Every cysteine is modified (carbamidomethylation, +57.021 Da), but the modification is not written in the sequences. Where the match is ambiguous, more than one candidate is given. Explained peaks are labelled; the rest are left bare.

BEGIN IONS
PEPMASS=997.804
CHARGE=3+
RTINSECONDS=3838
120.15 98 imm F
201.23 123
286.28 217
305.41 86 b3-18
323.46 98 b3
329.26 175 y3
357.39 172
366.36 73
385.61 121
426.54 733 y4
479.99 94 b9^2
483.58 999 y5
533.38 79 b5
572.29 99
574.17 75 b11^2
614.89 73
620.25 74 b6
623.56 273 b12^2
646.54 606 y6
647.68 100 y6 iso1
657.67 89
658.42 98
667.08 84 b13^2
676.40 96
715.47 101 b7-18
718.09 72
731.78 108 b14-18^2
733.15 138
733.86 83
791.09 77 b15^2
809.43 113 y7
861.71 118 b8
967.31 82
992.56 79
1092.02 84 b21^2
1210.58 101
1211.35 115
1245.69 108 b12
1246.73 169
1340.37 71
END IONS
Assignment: GQHPLSIQPMGVSFTAEN[+0.9840]EGTYYGPPGR
Confidence in the match: weak
Competing matches: GQHPLSIQ[+0.9840]PMGVSFTAENEGTYYGPPGR - very weak; GQHPLSIQPMGVSFTAENEGTYYGPPGR picked at isotope +1 - very weak

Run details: The sample derives from Mus musculus. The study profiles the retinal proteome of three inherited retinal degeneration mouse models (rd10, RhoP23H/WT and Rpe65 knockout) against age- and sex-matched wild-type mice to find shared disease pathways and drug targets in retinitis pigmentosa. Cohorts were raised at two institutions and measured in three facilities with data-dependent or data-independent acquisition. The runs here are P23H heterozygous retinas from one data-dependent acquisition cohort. Sample details: material: retina; genotype: RhoP23H/WT heterozygous; health: retinitis pigmentosa model (autosomal dominant). For digestion, trypsin was used. MS2 spectra: HCD, acquired on Orbitrap Fusion Lumos. The fragment scans are low resolution (about ±0.5 m/z).